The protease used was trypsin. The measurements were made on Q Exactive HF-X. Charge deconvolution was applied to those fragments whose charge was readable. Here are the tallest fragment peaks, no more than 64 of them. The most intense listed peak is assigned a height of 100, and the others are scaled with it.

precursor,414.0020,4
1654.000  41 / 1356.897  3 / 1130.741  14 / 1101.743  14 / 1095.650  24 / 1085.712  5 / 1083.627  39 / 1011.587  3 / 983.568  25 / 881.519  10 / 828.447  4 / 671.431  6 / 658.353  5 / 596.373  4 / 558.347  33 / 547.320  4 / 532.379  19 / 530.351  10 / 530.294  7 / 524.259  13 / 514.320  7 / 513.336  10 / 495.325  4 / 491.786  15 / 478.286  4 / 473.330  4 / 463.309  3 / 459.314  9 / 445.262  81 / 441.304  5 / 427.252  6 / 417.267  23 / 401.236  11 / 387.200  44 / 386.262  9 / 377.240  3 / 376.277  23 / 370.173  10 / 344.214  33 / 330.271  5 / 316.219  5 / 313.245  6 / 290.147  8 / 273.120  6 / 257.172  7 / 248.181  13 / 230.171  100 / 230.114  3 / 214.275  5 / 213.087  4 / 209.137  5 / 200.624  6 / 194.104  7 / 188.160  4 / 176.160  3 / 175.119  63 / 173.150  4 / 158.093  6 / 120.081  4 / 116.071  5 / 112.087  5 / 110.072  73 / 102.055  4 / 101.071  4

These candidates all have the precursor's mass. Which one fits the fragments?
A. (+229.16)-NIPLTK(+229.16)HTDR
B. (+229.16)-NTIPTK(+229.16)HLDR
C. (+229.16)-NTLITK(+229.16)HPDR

Which one? C, (+229.16)-NTLITK(+229.16)HPDR.

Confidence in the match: almost certain
Assignments:
y1	175.12
y2	290.15
y3	387.20
y3^2+	194.10
y4	524.26
y5	881.52
y6^2+	491.79
y7	1095.65
b1	344.21
b2	445.26
b3	558.35
b4	671.43
y1-NH3	158.09
y2-NH3	273.12
y3-NH3	370.17
b2-H2O	427.25
a1	316.22
a2	417.27
a3	530.35
internal PD	213.09
internal TK(+229.16)-H2O	441.30
internal TK(+229.16)	459.31
internal K(+229.16)H	495.33
internal TK(+229.16)H	596.37
imm H	110.07
imm R-NH3	112.09
whole tag	230.17